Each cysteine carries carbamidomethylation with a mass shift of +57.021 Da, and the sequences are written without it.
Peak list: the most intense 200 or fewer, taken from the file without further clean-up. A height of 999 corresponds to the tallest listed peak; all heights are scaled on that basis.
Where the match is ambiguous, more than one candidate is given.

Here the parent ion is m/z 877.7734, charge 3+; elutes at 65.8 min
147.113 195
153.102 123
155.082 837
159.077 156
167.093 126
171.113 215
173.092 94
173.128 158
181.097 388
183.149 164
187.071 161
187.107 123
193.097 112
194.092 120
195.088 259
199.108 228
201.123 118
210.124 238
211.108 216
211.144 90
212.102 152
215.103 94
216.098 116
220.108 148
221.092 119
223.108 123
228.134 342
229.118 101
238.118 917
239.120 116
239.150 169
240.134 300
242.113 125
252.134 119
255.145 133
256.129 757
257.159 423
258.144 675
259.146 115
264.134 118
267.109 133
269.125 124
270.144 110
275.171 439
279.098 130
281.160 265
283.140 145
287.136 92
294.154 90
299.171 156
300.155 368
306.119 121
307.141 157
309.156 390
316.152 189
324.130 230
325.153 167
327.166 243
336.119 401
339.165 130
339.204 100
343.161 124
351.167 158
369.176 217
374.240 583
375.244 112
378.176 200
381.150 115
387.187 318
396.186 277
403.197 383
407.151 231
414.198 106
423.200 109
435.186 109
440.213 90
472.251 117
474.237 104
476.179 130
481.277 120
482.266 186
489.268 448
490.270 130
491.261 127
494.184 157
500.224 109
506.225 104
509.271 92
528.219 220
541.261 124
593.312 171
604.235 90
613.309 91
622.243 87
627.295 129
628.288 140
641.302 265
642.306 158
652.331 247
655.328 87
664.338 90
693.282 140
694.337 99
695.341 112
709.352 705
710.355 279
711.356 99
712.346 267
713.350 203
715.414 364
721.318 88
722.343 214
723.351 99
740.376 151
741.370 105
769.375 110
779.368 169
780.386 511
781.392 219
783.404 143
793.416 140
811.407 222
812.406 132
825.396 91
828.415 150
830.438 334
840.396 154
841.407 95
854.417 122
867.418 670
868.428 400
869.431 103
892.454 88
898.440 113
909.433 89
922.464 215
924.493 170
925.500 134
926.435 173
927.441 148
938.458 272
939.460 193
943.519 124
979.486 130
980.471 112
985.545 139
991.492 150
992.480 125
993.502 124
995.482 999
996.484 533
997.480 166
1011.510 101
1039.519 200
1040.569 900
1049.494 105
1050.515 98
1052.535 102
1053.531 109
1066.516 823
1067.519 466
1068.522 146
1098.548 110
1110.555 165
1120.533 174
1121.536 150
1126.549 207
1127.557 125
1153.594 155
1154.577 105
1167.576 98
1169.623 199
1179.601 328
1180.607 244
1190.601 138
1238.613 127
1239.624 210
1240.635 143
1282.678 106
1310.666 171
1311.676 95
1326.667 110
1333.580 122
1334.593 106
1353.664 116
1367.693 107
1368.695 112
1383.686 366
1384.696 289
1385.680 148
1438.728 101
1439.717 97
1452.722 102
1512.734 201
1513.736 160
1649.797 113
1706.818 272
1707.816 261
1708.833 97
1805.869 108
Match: GPTASIDALVGHEGFLAGASAGYDVQK
Assignment confidence: 99%
Calculated monoisotopic mass: 2630.2976 Da
Precursor mass error: +0.3 ppm
Intensity explained: 57%
Backbone bonds with an ion: 22 of 26
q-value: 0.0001
Neutral mass: 2630.298 Da
Residues the ladder does not order: G1-P2, I6-L9
Assignments: 147.11 y1, 155.08 b2, 159.08 int(AS), 167.09 int(GH-CO), 171.11 int(PT-CO), 173.09 int(TA), 173.13 int(SI-CO), 181.10 int(PT-H2O), 187.07 int(DA), 187.11 int(DV-CO), 193.10 int(GY-CO), 195.09 int(GH), 199.11 int(PT), 201.12 int(SI), 215.10 int(DV), 216.10 int(GAS), 221.09 int(GY), 228.13 a3, 229.12 int(ID), 238.12 b3-H2O, 239.12 b3-H2O isotope, 252.13 int(PTA-H2O), 256.13 b3, 257.16 y2-H2O, 258.14 y2-NH3, 259.15 y2-NH3 isotope, 267.11 int(HE), 270.14 int(PTA), 275.17 y2, 279.10 int(YD), 287.14 int(AGAS), 294.15 int(VGH), 299.17 a4, 300.16 int(IDA), 306.12 int(GHE-H2O), 309.16 b4-H2O, 316.15 int(SID), 324.13 int(GHE), 327.17 b4, 336.12 int(GYD), 343.16 int(DVQ), 374.24 y3, 375.24 y3 isotope, 381.15 int(GHEG), 387.19 int(ASID), 396.19 b5-H2O, 414.20 b5, 423.20 int(VGHE), 435.19 int(GYDV), 489.27 y4, 490.27 y4 isotope, 506.23 int(YDVQ), 509.27 b6-H2O, 652.33 y5, 655.33 y13-NH3++, 695.34 b8-H2O, 709.35 y6, 710.36 y6 isotope, 711.36 y6 2nd isotope, 780.39 y7, 781.39 y7 isotope, 783.40 b16++, 825.40 y16++, 867.42 y8, 868.43 y8 isotope, 869.43 y8 2nd isotope, 938.46 y9, 939.46 y9 isotope, 995.48 y10, 996.48 y10 isotope, 997.48 y10 2nd isotope, 1049.49 y11-NH3, 1066.52 y11, 1067.52 y11 isotope, 1068.52 y11 2nd isotope, 1120.53 b24-H2O++, 1179.60 y12, 1180.61 y12 isotope, 1326.67 y13, 1383.69 y14, 1384.70 y14 isotope, 1452.72 b15, 1512.73 y15, 1513.74 y15 isotope, 1649.80 y16, 1706.82 y17, 1707.82 y17 isotope, 1708.83 y17 2nd isotope, 1805.87 y18

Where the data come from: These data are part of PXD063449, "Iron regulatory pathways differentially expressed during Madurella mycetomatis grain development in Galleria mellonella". The sample material stems from Madurella mycetomatis. The sample: strain: MM55; material: mycelia; treatment: iron limitation; time: 7 days; medium: iron-deplete yeast nitrogen base with glucose and glutamine, pH 6.5; extract: SDS lysate, FASP tryptic digest. Digestion enzyme: trypsin. Data were collected with HCD fragmentation on Q Exactive.